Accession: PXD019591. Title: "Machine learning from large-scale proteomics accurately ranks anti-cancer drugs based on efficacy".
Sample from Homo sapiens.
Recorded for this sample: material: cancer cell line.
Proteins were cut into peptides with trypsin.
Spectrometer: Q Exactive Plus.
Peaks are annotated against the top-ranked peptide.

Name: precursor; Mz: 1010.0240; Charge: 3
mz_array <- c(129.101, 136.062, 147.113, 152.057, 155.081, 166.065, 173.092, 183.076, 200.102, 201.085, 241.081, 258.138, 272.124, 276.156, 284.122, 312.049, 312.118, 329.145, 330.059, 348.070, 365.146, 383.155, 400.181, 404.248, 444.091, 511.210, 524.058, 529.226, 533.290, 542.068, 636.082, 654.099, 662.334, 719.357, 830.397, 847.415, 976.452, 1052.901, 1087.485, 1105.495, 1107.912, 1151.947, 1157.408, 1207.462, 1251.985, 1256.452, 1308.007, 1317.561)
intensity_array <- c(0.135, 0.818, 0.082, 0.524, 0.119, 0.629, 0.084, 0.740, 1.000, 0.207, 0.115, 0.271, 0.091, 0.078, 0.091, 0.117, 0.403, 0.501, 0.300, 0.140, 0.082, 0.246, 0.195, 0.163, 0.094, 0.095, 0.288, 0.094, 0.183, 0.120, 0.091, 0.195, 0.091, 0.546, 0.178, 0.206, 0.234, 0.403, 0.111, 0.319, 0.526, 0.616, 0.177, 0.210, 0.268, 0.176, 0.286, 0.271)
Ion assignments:
- b2, 200.102
- b2-NH3, 183.076
- y6, 719.357
- b3, 329.145
- b3-NH3, 312.118
- y9, 1105.495
- y11-H3PO4, 1317.561
- b4-NH3, 383.155
- y8, 976.452
- internal EA, 201.085
- y7, 847.415
- b4, 400.181
- y4, 533.290
- y7-NH3, 830.397
- y3, 404.248
- y1-H2O, 129.101
- y9-H2O, 1087.485
- b5-H2O, 511.210
- b5, 529.226
- internal AEA, 272.124
- y5, 662.334
- internal EA-CO, 173.092
- y1, 147.113
- y2, 276.156
Top candidate: AQEAEAQS(+79.97)EDDDEDT(+79.97)EEEQGEEKEK (0.99)
PTMs: phosphorylation on S8 and phosphorylation on T15
Calculated monoisotopic mass: 3027.0551 Da
Precursor error: -1.6 ppm
Explained intensity: 48%
Backbone bonds with an ion: 13 of 24
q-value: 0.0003
Species: Homo sapiens
Measured neutral mass: 3027.050 Da